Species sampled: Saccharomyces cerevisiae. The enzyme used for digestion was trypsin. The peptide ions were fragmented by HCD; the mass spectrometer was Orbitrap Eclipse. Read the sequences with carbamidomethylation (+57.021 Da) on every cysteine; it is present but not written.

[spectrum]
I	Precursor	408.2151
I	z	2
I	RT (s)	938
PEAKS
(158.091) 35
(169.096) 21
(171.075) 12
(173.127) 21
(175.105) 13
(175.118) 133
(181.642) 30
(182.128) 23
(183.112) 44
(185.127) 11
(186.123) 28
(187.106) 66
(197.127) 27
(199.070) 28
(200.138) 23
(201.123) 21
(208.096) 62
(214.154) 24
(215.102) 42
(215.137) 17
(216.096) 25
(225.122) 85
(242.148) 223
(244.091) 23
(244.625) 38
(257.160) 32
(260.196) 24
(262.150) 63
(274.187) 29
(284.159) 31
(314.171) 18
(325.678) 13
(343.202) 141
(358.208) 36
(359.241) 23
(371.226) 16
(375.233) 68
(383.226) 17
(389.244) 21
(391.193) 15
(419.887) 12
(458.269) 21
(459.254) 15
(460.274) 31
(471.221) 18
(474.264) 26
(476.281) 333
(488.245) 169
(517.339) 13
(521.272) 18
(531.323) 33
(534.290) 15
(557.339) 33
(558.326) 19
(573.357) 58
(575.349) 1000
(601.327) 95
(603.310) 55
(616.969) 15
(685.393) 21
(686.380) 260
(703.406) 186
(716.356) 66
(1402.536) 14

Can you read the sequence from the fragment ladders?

The neutral mass of the precursor (m/z 408.2151, 2+) is 814.416 Da.

Reading from the C-terminal end, the y series starts at water plus a proton (19.018):
y1 175.118: +156.100 = R
y2 262.150: +87.032 = S
y3 391.193: +129.043 = E
y4 488.245: +97.052 = P
y5 601.327: +113.082 = L/I
y6 716.356: +115.029 = D
From the final y ion to the whole peptide (MH+): 99.07 = V

The sequence assigned to this spectrum is VDLPESR, and its computed mass is 814.418 Da. Telling L from I takes more than these masses.

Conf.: secure, 99%
Assigned peaks: y1-NH3 = 158.091; y1 = 175.118; a2 = 187.106; b2 = 215.102; y4++ = 244.625; y2 = 262.150; y3 = 391.193; y4-NH3 = 471.221; y4 = 488.245; y5 = 601.327; y6 = 716.356
Probable co-eluting peptide: LQVTTVR/2 at m/z 408.75, with b2 = 242.148; y2 = 274.187; y3 = 375.233; y4 = 476.281; y5 = 575.349; y6 = 703.406